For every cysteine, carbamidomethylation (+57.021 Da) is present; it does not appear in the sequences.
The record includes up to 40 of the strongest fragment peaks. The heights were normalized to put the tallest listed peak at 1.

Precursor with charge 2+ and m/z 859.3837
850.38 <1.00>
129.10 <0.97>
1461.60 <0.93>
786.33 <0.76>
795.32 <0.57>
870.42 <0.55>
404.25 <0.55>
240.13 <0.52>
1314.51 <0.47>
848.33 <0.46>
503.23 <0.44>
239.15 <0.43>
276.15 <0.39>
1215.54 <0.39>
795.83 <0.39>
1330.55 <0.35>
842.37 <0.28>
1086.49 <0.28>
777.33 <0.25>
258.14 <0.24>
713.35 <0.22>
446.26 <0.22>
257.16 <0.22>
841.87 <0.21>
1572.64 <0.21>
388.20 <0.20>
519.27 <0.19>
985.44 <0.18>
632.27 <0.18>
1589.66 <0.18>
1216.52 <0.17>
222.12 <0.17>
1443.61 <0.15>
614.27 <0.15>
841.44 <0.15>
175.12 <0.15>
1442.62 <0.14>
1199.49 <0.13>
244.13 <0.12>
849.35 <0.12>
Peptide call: KQMDETDSTYDKEK - 99%
Elemental formula: C70H112N18O30S
Calculated mass: 1716.7512 Da
Mass error: +0.9 ppm
Cleavages seen: 11 of 13
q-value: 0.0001
Observed mass: 1716.753 Da
Order not fixed by the main ion series: S8-Y10
Ion assignments:
y2	276.15
y3	404.25
y4	519.27
y7	870.42
y8	985.44
y9	1086.49
y10	1215.54
y11	1330.55
y12	1461.60
y13	1589.66
b2	257.16
b3	388.20
b4	503.23
b5	632.27
b10	1199.49
b11	1314.51
b12	1442.62
b13(2+)	786.33
y1-H2O	129.10
y2-H2O	258.14
y12-H2O	1443.61
y13-NH3	1572.64
b2-H2O	239.15
b2-NH3	240.13
b13-H2O(2+)	777.33
parent-H2O(2+)	850.38
internal-DK	244.13

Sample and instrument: The sample: organism: Synechococcus; treatment: cyanophage infection. Digestion protease: trypsin. MS2 spectra: HCD, acquired on Q Exactive.